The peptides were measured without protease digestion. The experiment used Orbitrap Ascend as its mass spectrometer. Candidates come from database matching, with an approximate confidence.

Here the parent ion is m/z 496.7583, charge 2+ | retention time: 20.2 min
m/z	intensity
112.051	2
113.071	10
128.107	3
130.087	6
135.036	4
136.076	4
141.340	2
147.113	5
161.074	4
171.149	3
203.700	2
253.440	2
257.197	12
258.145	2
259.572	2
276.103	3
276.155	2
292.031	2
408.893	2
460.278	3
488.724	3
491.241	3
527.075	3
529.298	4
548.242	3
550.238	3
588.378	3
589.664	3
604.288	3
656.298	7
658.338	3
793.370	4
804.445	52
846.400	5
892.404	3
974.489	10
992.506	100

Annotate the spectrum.
130.09,y1-NH3
147.11,y1
161.07,a2
258.15,y2-H2O
276.10,b3
276.16,y2
460.28,y4
588.38,y5
804.45,y7
846.40,b8
992.51,precursor

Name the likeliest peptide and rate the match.
GMSEKAIEK (prob. 99%)

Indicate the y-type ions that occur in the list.
y1, y2, y4, y5 and y7.

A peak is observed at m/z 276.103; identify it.
The annotation at m/z 276.103 is b3, which stands for the first 3 residues (GMS), charge 1+.